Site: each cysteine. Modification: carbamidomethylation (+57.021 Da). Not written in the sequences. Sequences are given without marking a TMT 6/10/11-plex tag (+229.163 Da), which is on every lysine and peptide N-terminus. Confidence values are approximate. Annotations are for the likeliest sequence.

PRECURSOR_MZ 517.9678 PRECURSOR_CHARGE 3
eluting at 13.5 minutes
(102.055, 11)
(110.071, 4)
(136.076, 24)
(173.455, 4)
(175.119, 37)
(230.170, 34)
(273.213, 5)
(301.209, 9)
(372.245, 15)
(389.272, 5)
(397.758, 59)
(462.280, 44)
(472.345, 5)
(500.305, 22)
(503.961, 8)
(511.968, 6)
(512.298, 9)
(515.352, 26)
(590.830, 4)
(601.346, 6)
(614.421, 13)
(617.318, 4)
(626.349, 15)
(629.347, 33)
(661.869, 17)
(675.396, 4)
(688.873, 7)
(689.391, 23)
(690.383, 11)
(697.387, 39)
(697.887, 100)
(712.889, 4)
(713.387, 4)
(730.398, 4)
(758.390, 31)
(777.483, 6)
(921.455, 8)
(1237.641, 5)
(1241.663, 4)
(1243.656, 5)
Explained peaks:
  102.055 immonium E
  136.076 immonium Y
  175.119 y1
  230.170 whole tag
  273.213 a1
  301.209 b1
  372.245 b2
  397.758 y4(2+)
  462.280 y5(2+)
  500.305 b3
  511.968 precursor-18(3+)
  512.298 precursor-17(3+)
  515.352 y2-17
  590.830 y7(2+)
  614.421 y3-17
  626.349 y8(2+)
  629.347 b4
  689.391 b8(2+)
  730.398 a5
  758.390 b5
  777.483 y4-17
  921.455 b6
Match: AAQEEYVKR, 99%
Calculated monoisotopic mass: 1550.8822 Da
Mass error: -0.4 ppm
Explained intensity: 65%
Cleavages seen: 7 of 8
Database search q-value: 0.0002
Protein: Fructose-bisphosphate aldolase A (ALDOA, P04075)
Residues: 323-331
Precursor neutral mass: 1550.882 Da

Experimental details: Taxon: Homo sapiens. Conditions of this sample: material: sperm from semen; clinical group: normal. The protease here was trypsin. Acquisition details: instrument Orbitrap Fusion, fragmentation HCD.